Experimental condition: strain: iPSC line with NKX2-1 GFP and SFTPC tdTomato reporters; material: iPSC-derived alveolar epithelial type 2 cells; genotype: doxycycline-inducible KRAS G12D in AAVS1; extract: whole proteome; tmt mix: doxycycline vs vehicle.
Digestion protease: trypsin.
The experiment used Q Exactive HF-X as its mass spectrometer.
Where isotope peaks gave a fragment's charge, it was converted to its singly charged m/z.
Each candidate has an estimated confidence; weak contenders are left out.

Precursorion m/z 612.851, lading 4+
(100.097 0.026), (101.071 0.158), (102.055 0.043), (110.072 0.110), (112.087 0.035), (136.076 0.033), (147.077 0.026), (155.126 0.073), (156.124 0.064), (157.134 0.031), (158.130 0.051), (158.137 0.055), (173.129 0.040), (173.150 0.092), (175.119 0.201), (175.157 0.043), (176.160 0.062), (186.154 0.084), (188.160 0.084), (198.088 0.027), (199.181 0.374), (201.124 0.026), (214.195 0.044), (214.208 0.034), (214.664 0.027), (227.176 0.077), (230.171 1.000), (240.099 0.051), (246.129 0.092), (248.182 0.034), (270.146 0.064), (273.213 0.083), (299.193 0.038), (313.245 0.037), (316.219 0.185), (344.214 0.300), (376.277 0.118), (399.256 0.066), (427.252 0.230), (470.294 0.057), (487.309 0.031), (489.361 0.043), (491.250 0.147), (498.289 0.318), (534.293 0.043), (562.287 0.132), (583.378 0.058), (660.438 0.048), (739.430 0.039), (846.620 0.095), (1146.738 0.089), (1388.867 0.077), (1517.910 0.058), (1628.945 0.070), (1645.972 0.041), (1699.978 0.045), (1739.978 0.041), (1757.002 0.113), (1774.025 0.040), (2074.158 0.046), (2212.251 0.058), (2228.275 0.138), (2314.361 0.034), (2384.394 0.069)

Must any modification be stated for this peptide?
Yes, the peptide has a TMT 6/10/11-plex tag on the N-terminus, oxidation on M2, a TMT 6/10/11-plex tag on K10 and a TMT 6/10/11-plex tag on K12.

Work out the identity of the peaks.
101.071 imm Q; 102.055 imm E; 112.087 imm R-NH3; 175.119 y(1); 230.171 intact tag; 316.219 a(1); 344.214 b(1); 427.252 b(2)-CH4SO; 491.250 b(2); 498.289 b(3)-CH4SO; 534.293 a(3); 562.287 b(3); 660.438 y(3); 739.430 b(5)-CH4SO; 1146.738 y(5); 1388.867 y(7); 1517.910 y(8); 1628.945 y(9)-NH3; 1645.972 y(9); 1757.002 y(10)-NH3; 1774.025 y(10)

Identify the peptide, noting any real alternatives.
[TMT6plex]-NM[Oxidation]AIQQELEK[TMT6plex]EK[TMT6plex]QR (almost certain)

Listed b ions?
b1, b2 and b3.